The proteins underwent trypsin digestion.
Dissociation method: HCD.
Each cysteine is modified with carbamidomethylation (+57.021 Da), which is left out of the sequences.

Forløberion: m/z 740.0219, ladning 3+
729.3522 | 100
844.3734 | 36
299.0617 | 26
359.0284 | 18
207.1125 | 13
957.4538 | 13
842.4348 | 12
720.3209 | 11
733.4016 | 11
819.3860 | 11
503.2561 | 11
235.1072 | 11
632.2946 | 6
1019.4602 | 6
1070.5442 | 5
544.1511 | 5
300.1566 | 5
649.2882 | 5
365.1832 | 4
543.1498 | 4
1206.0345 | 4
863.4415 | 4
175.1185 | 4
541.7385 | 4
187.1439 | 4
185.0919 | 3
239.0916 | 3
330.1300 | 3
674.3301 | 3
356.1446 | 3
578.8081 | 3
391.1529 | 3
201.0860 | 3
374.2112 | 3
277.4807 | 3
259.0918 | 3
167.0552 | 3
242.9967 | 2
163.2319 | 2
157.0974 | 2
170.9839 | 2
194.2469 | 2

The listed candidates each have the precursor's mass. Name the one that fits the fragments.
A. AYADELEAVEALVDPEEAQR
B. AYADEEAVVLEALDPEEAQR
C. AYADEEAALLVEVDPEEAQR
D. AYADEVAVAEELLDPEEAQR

D, i.e. AYADEVAVAEELLDPEEAQR.

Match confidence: 99%
Fragment matches: 729.3522 -> y6; 844.3734 -> y7; 207.1125 -> a2; 957.4538 -> y8; 720.3209 -> b7; 819.3860 -> b8; 503.2561 -> y4; 235.1072 -> b2; 632.2946 -> y5; 1019.4602 -> b10; 1070.5442 -> y9; 300.1566 -> EVA internal; 649.2882 -> b6; 365.1832 -> y6^2+; 175.1185 -> y1; 330.1300 -> AEE internal; 356.1446 -> PEE internal; 201.0860 -> AE internal; 374.2112 -> y3; 259.0918 -> EE internal